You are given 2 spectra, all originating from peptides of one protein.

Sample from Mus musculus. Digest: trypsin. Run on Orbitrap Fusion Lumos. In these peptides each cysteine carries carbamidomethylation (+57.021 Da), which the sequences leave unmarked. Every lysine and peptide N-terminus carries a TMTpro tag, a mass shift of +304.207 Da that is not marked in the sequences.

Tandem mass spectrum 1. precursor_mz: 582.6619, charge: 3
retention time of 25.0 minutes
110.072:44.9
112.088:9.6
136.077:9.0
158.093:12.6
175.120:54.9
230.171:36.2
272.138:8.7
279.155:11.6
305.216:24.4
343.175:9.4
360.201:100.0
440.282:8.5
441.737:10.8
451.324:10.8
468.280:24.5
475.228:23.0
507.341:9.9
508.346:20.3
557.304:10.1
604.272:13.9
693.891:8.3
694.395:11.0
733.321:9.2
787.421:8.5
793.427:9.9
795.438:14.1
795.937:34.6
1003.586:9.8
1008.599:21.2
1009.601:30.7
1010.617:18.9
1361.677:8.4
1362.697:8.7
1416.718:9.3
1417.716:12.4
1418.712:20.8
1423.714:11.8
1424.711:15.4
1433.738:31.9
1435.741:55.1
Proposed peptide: YLKEEDANR
Certainty: 99%
Other possibilities: -
Explained peaks:
y3+: 360.201
y1+: 175.120
b1+: 468.280
tag ion: 305.216
y4+: 475.228
y5+: 604.272
y1-NH3+: 158.093
b6++ M+1: 694.395
b3++: 507.341
imm R-NH3: 112.088
y3-NH3+: 343.175
y6+: 733.321
imm Y: 136.077
y2-NH3+: 272.138
a1+: 440.282
b6++: 693.891

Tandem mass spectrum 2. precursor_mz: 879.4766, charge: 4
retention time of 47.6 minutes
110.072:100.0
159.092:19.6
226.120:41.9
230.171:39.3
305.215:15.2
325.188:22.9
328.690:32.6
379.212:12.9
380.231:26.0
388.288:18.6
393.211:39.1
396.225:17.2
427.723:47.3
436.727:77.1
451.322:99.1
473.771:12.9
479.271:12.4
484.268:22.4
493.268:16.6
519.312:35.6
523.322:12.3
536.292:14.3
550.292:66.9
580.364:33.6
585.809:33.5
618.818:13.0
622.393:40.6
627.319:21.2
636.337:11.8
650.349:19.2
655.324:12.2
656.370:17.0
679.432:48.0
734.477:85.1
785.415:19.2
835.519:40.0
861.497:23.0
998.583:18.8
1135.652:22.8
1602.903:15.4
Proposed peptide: VDHESLNATPQVAMQVLEIHYTPSVK
Certainty: 99%
Other possibilities: -
Explained peaks:
imm H: 110.072
y1+: 451.322
y4+: 734.477
b5++: 436.727
b7++: 550.292
b5-H2O++: 427.723
int. PQ: 226.120
y5+: 835.519
b4++: 393.211
b2+: 519.312
b8++: 585.809
b3++: 328.690
int. PQV: 325.188
y7+: 1135.652
b6-H2O++: 484.268
b4+: 785.415
y6+: 998.583
int. PQVA: 396.225
b3+: 656.370
b6++: 493.268
tag ion: 305.215
int. PQVAMQ: 655.324
b9++: 636.337

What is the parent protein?
Cell adhesion molecule 2 (Cadm2, Q8BLQ9).

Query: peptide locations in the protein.
YLKEEDANR (171-179), VDHESLNATPQVAMQVLEIHYTPSVK (205-230).

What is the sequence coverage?
8% coverage, from 35 of 435 residues.